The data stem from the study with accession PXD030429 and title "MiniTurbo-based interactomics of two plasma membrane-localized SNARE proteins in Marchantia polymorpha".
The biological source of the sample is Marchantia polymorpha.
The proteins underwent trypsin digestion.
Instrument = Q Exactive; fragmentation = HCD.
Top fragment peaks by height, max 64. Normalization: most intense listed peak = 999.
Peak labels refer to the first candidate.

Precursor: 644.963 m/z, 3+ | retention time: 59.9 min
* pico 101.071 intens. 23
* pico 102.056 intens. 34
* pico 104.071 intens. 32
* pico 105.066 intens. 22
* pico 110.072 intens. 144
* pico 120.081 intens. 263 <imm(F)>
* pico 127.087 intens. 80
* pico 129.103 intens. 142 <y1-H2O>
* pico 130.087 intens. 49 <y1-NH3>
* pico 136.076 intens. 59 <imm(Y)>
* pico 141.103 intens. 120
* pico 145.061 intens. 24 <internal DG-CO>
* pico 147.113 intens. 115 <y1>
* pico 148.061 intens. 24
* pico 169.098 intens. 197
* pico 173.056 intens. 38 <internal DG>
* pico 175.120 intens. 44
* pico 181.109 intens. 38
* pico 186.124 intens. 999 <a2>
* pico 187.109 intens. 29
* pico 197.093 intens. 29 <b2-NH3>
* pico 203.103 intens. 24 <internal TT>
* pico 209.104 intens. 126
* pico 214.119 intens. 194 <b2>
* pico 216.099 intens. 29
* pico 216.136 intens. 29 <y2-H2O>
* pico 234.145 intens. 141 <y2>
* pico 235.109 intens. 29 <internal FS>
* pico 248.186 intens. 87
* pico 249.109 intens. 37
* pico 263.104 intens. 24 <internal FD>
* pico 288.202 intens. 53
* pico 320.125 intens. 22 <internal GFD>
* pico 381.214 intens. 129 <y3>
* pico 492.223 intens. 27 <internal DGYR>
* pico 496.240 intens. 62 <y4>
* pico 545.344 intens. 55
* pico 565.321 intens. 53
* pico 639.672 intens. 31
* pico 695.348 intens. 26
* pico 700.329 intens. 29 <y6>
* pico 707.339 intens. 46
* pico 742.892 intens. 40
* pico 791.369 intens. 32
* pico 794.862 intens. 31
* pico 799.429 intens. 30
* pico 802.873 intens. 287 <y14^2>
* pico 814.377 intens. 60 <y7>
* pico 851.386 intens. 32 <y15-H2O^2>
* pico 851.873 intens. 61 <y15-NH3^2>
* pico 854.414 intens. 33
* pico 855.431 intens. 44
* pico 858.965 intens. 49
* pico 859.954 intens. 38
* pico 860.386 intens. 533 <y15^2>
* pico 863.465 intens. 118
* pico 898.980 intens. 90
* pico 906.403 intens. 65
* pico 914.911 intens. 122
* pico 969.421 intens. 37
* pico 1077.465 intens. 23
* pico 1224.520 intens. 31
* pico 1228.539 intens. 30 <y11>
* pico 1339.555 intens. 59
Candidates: {"NVDGYRPTTDNGFDFSK": 0.99}
Mods: none
Molecular formula: C84H121N23O30
Cleavages seen: 9 of 16
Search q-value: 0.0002
Protein's organism: Marchantia polymorpha
Measured neutral mass: 1931.867 Da
Order taken from the database: N1-V2, G4-R6, P7-D10, G12-F13